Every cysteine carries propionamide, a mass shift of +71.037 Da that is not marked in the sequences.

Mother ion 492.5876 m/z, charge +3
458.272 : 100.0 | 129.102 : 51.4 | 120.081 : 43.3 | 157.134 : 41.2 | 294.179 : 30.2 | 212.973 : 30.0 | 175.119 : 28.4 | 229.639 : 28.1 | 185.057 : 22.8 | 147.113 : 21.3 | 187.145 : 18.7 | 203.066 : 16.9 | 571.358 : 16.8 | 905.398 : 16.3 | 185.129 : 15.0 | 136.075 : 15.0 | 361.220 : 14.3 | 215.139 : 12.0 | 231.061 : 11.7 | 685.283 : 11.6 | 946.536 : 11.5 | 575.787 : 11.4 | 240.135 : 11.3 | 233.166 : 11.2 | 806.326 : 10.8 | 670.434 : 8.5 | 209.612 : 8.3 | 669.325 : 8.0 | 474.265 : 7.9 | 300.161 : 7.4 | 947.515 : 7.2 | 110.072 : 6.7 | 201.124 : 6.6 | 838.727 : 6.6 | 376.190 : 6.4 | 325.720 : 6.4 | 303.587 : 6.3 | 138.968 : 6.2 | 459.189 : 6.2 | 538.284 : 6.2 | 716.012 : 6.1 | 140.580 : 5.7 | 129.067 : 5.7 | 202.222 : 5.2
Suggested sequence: DDNGKP(+15.99)YVLPSVR (likely, 75%)
Labelled peaks:
458.272 : 100.0 y4 | 129.102 : 51.4 unknown | 120.081 : 43.3 unknown | 157.134 : 41.2 unknown | 294.179 : 30.2 unknown | 212.973 : 30.0 unknown | 175.119 : 28.4 y1 | 229.639 : 28.1 y4++ | 185.057 : 22.8 unknown | 147.113 : 21.3 unknown | 187.145 : 18.7 unknown | 203.066 : 16.9 a2 | 571.358 : 16.8 y5 | 905.398 : 16.3 b8 | 185.129 : 15.0 unknown | 136.075 : 15.0 imm(Y) | 361.220 : 14.3 y3 | 215.139 : 12.0 unknown | 231.061 : 11.7 b2 | 685.283 : 11.6 unknown | 946.536 : 11.5 y8 | 575.787 : 11.4 unknown | 240.135 : 11.3 unknown | 233.166 : 11.2 unknown | 806.326 : 10.8 b7 | 670.434 : 8.5 unknown | 209.612 : 8.3 unknown | 669.325 : 8.0 unknown | 474.265 : 7.9 unknown | 300.161 : 7.4 unknown | 947.515 : 7.2 unknown | 110.072 : 6.7 unknown | 201.124 : 6.6 unknown | 838.727 : 6.6 unknown | 376.190 : 6.4 unknown | 325.720 : 6.4 unknown | 303.587 : 6.3 unknown | 138.968 : 6.2 unknown | 459.189 : 6.2 unknown | 538.284 : 6.2 unknown | 716.012 : 6.1 unknown | 140.580 : 5.7 unknown | 129.067 : 5.7 unknown | 202.222 : 5.2 unknown

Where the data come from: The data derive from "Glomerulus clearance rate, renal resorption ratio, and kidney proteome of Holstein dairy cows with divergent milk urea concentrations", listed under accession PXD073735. The sample was taken from Bos taurus. Cleavage enzyme: trypsin. Note that the instrument was Q Exactive HF.